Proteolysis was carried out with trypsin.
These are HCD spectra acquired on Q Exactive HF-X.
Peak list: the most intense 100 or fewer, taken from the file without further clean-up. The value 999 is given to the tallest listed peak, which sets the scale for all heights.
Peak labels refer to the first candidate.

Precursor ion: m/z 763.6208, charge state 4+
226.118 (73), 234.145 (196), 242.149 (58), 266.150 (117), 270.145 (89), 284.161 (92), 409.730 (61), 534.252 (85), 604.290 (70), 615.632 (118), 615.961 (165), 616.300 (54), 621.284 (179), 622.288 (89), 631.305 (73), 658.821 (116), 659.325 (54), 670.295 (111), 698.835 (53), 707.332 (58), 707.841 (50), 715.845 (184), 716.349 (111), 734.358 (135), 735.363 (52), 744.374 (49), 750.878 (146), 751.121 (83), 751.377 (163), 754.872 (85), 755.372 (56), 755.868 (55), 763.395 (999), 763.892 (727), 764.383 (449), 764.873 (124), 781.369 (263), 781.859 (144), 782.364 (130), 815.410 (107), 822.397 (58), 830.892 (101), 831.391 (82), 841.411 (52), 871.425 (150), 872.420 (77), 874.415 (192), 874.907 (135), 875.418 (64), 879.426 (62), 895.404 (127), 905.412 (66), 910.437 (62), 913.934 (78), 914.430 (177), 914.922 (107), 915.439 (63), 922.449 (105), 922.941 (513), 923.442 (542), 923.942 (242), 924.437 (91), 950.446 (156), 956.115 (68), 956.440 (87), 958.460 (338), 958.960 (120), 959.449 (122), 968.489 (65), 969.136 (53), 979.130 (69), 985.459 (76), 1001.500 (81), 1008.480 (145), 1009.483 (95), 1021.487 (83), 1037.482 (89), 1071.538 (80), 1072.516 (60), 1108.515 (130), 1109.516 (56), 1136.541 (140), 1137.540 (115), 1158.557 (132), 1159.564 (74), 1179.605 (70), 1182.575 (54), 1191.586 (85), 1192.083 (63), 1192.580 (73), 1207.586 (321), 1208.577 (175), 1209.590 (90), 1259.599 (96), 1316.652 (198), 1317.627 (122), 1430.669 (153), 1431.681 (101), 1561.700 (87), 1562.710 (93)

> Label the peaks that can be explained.
y2 +SK = 234.145; y5 +NGE = 534.252; y6 +S = 621.284; y7 +L = 734.358; y8 +H = 871.425; y9 +S = 958.460; y10 +L = 1071.538; y11 +S = 1158.557; y12 +T = 1259.599; y13 +G = 1316.652; y13^2+ = 658.821; y14 +N = 1430.669; y14^2+ = 715.845; y15 +M = 1561.700; y15^2+ = 781.369; y16^2+ +V = 830.892; y17^2+ +S = 874.415; y18^2+ +P = 922.941; y18^3+ = 615.632; y23^2+ = 1191.586; b6 = 670.295; b8 +PQ = 895.404; b9 +I = 1008.480; b10 +Q = 1136.541; b11 +A = 1207.586; b11^2+ = 604.290; b28^3+ = 969.136; y14-17^2+ = 707.332; y16-17^2+ = 822.397; y18-18^2+ = 913.934; y18-17^2+ = 914.430; y23-18^2+ = 1182.575; b3-18 = 270.145; int. PQ = 226.118; int. QI = 242.149; int. PSV-18 = 266.150; int. PSV = 284.161; y18^3+ 13C = 615.961; y18^3+ 13C2 = 616.300; y6 13C = 622.288; y13^2+ 13C = 659.325; y14^2+ 13C = 716.349; y7 13C = 735.363; y16^2+ 13C = 831.391; y18^2+ 13C = 923.442; y18^2+ 13C2 = 923.942; y18^2+ 13C3 = 924.437; b9 13C = 1009.483; b10 13C = 1137.540; y11 13C = 1159.564; y23^2+ 13C = 1192.083; y23^2+ 13C2 = 1192.580; y14 13C = 1431.681; y15 13C = 1562.710

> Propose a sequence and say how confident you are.
VSTMNHPQIQAPSVMNGTSLSHLSNGESK (confidence 99%)

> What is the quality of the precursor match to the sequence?
That is an error of -0.3 ppm, since the calculated m/z is 763.6210.

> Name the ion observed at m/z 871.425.
The ion at m/z 871.425 is y8, corresponding to the last 8 residues (HLSNGESK), charge 1+.

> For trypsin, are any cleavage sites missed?
No missed cleavages.

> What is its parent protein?
Trinucleotide repeat-containing gene 6A protein (Tnrc6a, Q3UHK8), residues 470 to 498.